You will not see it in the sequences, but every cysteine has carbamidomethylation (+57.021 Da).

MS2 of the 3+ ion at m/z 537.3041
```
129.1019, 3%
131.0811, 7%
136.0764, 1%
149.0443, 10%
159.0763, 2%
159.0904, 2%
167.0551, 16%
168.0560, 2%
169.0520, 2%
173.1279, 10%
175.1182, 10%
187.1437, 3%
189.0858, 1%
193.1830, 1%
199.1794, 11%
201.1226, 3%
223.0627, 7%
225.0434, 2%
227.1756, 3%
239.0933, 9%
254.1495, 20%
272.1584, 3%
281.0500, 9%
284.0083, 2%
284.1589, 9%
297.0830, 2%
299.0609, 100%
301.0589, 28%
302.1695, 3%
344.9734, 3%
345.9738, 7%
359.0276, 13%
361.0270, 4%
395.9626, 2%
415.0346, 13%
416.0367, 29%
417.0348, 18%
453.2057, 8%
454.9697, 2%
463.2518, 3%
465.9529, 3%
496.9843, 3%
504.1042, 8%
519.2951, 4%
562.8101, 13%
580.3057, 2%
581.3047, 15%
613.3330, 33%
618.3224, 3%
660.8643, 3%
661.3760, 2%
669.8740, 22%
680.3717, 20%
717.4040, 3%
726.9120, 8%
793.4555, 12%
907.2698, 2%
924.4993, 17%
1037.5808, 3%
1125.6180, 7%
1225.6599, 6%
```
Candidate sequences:
1. ASLLTSLMLVKRDY - 0.99
Modified residues: none
Molecular formula: C72H124N18O21S
Calculated mass: 1608.8909 Da
Explained intensity: 35%
Bond coverage: 10 of 13
From protein: Radial spoke head protein 9 homolog (RSPH9, Q9H1X1)
Taxon: Homo sapiens
Residues whose order the peaks leave open: A1-S2, R12-Y14
Fragment annotation: 131.0811 [a2] | 136.0764 [immonium Y] | 159.0763 [b2] | 254.1495 [b3-H2O] | 272.1584 [b3] | 284.1589 [int. LTS-H2O] | 302.1695 [int. LTS] | 453.2057 [y3] | 519.2951 [y8 2+] | 562.8101 [y9 2+] | 581.3047 [y4] | 613.3330 [y10 2+] | 660.8643 [y11-H2O 2+] | 669.8740 [y11 2+] | 680.3717 [y5] | 793.4555 [y6] | 924.4993 [y7] | 1037.5808 [y8] | 1225.6599 [y10]

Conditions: Sample: Homo sapiens. Fragmentation = HCD.